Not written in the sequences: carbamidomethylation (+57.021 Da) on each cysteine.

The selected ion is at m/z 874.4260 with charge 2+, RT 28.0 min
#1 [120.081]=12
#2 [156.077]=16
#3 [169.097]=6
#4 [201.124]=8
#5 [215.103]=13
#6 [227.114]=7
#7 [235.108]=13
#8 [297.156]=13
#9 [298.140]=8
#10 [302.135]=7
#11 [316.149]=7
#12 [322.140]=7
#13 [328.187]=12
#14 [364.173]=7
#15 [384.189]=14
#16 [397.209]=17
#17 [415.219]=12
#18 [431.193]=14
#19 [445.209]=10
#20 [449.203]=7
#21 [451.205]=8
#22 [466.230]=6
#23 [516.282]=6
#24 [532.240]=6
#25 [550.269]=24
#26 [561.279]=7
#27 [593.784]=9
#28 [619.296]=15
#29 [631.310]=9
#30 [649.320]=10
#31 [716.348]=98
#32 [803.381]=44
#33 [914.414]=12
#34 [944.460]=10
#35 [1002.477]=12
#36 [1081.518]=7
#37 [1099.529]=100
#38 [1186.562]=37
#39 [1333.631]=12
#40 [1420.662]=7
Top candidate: VDLSFSPAQSPPASHAH
Chance of being right: 0.99
Alternative assignments: none
Formula: C77H114N22O25
Theoretical neutral mass: 1746.8325 Da
Precursor mass error: +2.8 ppm
Matched intensity: 90%
Cleavages seen: 13 of 16
Taxon: Homo sapiens
Measured neutral mass: 1746.837 Da
Order not fixed by the main ion series: V1-D2, A8-Q9, P12-A13
Fragment ions:
mz,ion
120.081,F immonium
156.077,y1
169.097,PA internal
201.124,LS internal
215.103,b2
227.114,y2
235.108,SF internal
297.156,PAQ internal
298.140,DLS-H2O internal
316.149,DLS internal
322.140,SFS internal
328.187,b3
364.173,y3
384.189,SPAQ internal
397.209,b4-H2O
415.219,b4
451.205,y4
550.269,y11^2
561.279,PPASHA internal
593.784,y12^2
619.296,y6
631.310,b6-H2O
649.320,b6
716.348,y7
803.381,y8
914.414,y9-NH3
1002.477,y10
1081.518,y11-H2O
1099.529,y11
1186.562,y12
1333.631,y13
1420.662,y14

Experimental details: The sample comes from Homo sapiens. Conditions of this sample: material: blood plasma. Dissociation method: HCD.